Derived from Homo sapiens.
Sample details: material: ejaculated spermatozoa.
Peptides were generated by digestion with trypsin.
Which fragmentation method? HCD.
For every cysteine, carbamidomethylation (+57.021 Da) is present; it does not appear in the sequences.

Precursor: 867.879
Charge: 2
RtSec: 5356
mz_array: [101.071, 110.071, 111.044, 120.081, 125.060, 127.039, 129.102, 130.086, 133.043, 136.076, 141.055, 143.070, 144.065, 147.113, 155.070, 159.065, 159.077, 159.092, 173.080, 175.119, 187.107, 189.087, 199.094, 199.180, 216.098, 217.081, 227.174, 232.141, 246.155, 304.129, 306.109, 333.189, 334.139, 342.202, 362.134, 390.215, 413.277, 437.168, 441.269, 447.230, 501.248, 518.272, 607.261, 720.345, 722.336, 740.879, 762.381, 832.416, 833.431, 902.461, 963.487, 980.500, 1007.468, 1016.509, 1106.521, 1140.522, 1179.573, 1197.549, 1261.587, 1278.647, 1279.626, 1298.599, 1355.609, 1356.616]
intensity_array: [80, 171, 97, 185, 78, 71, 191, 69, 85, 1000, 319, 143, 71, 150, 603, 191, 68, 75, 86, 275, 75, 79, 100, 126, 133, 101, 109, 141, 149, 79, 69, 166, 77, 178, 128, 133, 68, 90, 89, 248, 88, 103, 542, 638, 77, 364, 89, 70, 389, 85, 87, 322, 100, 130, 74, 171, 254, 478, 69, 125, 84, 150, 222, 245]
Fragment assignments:
120.081  imm(F)
133.043  imm(C(cam))
136.076  imm(Y)
159.077  internal GT
175.119  y1
189.087  a2
199.180  internal LL-CO
216.098  internal NT
217.081  b2
227.174  internal LL
232.141  y2
333.189  y3
362.134  b3-H2O
437.168  b4
447.230  y4
501.248  internal LLCN
607.261  y5
720.345  y6
833.431  y7
980.500  y8
1140.522  y9
1197.549  y10
1298.599  y11
1355.609  y12
1356.616  y12 iso1
Peptide: N(deam)TYGTGCFLLCNTGR
Estimated confidence: 0.99
Alternative assignments: none
Calculated monoisotopic mass: 1733.7501 Da | Intensity explained: 55% | Backbone bonds with an ion: 13 of 14 | Source protein: Glycerol kinase 2 (GK2, Q14410) | Organism: Homo sapiens | Stretches of unproven order: N1-T2